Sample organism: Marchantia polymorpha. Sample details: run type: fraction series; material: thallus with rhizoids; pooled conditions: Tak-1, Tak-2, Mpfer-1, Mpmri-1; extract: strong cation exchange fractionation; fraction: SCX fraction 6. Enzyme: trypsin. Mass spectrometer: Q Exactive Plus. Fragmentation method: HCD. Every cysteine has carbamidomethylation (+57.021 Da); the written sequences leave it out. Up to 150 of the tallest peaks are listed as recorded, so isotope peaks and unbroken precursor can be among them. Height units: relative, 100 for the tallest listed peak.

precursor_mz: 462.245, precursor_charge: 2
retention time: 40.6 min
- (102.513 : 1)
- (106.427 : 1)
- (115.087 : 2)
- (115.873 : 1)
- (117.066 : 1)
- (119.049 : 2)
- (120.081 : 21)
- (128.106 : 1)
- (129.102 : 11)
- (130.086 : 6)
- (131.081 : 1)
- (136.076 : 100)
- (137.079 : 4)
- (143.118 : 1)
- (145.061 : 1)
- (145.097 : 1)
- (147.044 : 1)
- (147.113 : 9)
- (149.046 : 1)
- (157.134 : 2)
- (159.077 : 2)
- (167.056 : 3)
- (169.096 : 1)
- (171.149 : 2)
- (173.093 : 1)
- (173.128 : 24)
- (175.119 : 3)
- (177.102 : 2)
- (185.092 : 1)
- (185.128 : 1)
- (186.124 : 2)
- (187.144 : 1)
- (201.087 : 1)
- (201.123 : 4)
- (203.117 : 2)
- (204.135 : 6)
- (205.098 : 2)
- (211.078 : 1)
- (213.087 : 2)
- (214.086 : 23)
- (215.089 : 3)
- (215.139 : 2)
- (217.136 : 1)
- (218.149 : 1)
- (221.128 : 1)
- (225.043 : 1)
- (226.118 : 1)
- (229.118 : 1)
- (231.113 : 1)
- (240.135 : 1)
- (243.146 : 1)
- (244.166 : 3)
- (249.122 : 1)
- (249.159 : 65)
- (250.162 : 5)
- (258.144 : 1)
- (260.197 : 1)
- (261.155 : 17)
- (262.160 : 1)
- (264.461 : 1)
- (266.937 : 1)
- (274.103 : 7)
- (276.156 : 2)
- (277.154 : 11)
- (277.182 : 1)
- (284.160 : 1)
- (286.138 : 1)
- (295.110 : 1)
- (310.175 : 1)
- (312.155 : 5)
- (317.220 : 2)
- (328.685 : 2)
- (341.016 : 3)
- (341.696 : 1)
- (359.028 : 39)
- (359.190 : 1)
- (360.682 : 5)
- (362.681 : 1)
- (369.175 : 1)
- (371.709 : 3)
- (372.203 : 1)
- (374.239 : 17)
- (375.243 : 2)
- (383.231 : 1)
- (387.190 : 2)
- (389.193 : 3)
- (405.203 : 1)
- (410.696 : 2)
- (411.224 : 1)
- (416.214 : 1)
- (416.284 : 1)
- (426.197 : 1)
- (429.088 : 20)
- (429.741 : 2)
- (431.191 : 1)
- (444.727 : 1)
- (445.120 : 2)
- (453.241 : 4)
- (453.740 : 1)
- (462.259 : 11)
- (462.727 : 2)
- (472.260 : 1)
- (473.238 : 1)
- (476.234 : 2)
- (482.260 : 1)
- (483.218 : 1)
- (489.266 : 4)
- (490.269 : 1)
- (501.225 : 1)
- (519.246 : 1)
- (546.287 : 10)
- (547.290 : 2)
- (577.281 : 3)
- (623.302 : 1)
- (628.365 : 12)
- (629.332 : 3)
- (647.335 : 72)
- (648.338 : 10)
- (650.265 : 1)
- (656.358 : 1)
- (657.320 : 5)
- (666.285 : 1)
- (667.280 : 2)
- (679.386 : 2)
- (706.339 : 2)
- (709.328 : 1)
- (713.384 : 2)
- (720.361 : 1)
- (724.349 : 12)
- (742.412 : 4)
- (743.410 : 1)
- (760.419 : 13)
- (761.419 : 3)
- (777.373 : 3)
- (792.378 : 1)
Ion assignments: 147.113 y_1+; 204.135 y_2+; 261.155 y_3+; 374.239 y_4+; 489.266 y_5+; 546.287 y_6+; 647.335 y_7+; 760.419 y_8+; 277.154 b_2+; 720.361 b_7+; 777.373 b_8+; 129.102 y_1-H2O+; 130.086 y_1-NH3+; 186.124 y_2-H2O+; 243.146 y_3-H2O+; 742.412 y_8-H2O+; 371.709 y_8-H2O++; 372.203 y_8-NH3++; 249.159 a_2+; 453.241 precursor-H2O++; 131.081 internal-TG-CO; 159.077 internal-TG; 187.144 internal-LT-CO; 201.123 internal-DL-CO; 215.139 internal-LT; 229.118 internal-DL; 274.103 internal-TGD; 286.138 internal-GDL; 387.190 internal-LTGD; 136.076 immonium Y; 137.079 immonium Y 13C; 250.162 a_2+ 13C; 262.160 y_3+ 13C; 375.243 y_4+ 13C; 453.740 precursor-H2O++ 13C; 490.269 y_5+ 13C; 547.290 y_6+ 13C; 648.338 y_7+ 13C; 743.410 y_8-H2O+ 13C; 761.419 y_8+ 13C
Candidates:
1. YLTGDLGGK (0.99)
PTMs: none
Matched intensity: 58%
Bond coverage: 8 of 8
Protein: Isopropylmalate dehydrogenase-like domain-containing protein (AXG93_4689s1040, A0A176WKP7)
Protein positions: 371-379
Measured neutral mass: 922.475 Da